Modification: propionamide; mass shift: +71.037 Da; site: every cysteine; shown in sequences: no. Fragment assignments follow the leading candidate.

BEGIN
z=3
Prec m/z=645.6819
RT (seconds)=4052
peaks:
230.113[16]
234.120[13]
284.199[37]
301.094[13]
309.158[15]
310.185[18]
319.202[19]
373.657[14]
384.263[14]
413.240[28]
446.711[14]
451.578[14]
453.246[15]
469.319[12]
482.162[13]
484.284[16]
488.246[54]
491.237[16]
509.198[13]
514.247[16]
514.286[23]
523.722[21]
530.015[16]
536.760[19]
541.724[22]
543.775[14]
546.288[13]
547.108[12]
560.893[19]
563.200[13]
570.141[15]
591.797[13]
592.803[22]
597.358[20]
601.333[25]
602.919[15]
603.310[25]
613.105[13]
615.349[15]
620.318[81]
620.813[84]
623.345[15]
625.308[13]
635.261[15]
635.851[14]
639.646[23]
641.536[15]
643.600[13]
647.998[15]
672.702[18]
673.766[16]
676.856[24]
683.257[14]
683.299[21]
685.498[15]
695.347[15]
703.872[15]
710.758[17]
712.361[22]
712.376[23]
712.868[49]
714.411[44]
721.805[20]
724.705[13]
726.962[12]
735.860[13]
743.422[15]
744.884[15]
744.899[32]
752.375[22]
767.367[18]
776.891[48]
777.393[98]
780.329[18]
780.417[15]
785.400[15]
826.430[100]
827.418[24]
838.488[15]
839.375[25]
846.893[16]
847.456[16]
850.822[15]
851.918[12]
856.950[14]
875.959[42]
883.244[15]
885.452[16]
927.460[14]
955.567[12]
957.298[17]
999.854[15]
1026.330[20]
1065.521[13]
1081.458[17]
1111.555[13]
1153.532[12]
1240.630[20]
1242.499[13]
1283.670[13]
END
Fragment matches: {"y_4": 488.246, "y_5": 601.333, "y_6": 714.411, "y_10^2": 591.797, "y_11^2": 620.318, "y_12^2": 676.856, "y_13^2": 712.376, "y_14^2": 776.891, "y_15^2": 826.430, "y_16^2": 875.959, "b_3": 284.199, "y_13-NH3^2": 703.872, "y_14-CH4SO^2": 744.899, "internal-VEAL": 413.240}
Call: LAVVEALGPM[+15.9949]SHLLPSER
Assignment confidence: 0.99
Competing matches: n/a
Modified residues: oxidation on M10; Elemental formula: C85H143N23O26S; Calculated monoisotopic mass: 1934.0295 Da; Precursor mass error: -2.9 ppm; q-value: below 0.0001; Protein: Maestro heat-like repeat-containing protein family member 1 (MROH1, Q8NDA8); Location: 241-258; Protein's organism: Homo sapiens; Measured neutral mass: 1934.024 Da

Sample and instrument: Sample from Homo sapiens. Pathological Tau was isolated from post-mortem brains of people with different tauopathies (Alzheimer disease, familial AD, chronic traumatic encephalopathy, corticobasal degeneration, Pick's disease, progressive supranuclear palsy, dementia with Lewy bodies) and healthy controls to map disease-specific post-translational modifications. This subset holds data-dependent acquisition runs of sarkosyl-insoluble Tau fractions from Alzheimer disease and chronic traumatic encephalopathy cases. Sample details: material: cerebral cortex; clinical group: chronic traumatic encephalopathy; extract: sarkosyl-insoluble fraction. Peptides were generated by digestion with trypsin. Run on timsTOF Pro.